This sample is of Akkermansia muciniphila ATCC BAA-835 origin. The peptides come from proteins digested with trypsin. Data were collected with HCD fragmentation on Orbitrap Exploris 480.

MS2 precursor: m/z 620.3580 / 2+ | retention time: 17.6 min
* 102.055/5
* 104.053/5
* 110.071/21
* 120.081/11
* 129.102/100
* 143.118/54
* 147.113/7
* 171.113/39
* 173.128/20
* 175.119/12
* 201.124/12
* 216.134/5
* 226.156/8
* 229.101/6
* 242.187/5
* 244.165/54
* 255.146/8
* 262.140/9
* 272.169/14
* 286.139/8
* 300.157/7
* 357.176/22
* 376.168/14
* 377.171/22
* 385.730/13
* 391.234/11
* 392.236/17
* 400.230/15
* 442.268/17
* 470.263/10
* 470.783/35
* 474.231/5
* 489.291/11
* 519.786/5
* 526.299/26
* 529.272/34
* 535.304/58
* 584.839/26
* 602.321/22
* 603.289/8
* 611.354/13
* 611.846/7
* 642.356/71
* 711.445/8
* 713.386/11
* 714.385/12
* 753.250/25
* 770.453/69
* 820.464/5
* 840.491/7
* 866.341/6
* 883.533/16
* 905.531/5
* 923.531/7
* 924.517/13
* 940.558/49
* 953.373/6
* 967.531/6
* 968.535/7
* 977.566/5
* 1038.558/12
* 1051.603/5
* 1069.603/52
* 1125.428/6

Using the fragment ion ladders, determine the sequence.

With m/z 620.3580 and charge 2+, the precursor has a neutral mass of 1238.701 Da.

Reading the y ions from the C-terminus, with water plus a proton (19.018) as the start:
y1 175.119: +156.101 = R
y2 272.169: +97.050 = P
y3 400.230: +128.061 = Q
y4 529.272: +129.042 = E
y5 642.356: +113.084 = L/I
y6 770.453: +128.097 = K
y7 883.533: +113.080 = L/I
y8 940.558: +57.025 = G
y9 1069.603: +129.045 = E
Subtracting the last y ion from MH+: 170.11 = perhaps A + V, or G + L/I (order unknown)

b series (read from the N-terminus; start 1.007, a proton):
b2 171.113: +170.106 = perhaps A + V, or G + L/I (order unknown)
b3 300.157: +129.044 = E
b4 357.176: +57.019 = G
b5 470.263: +113.087 = L/I
b7 711.445: +241.182 = perhaps K + L/I (order unknown)
b8 840.491: +129.046 = E
b9 968.535: +128.044 = Q
Last b -> MH+ - H2O (whole peptide): 253.16 = perhaps P + R (order unknown)

Putting the steps together: [170.106]EGLKLEQPR. This is not a full sequence. Leu and Ile weigh the same, so both are written L.

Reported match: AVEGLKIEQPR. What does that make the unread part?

170.106 = AV (calculated 170.106)
Whole peptide: calculated 1238.698 Da, measured 1238.701.

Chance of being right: 99%
Annotated peaks: 102.055 is E immonium, 143.118 is a2, 171.113 is b2, 175.119 is y1, 242.187 is internal-LK, 255.146 is y2-NH3, 272.169 is y2, 286.139 is internal-VEG, 300.157 is b3, 357.176 is b4, 385.730 is y6(2+), 400.230 is y3, 442.268 is y7(2+), 470.263 is b5, 470.783 is y8(2+), 526.299 is y9-H2O(2+), 529.272 is y4, 535.304 is y9(2+), 584.839 is y10(2+), 611.354 is parent-H2O(2+), 611.846 is parent-NH3(2+), 642.356 is y5, 711.445 is b7, 770.453 is y6, 840.491 is b8, 883.533 is y7, 923.531 is y8-NH3, 940.558 is y8, 968.535 is b9, 1069.603 is y9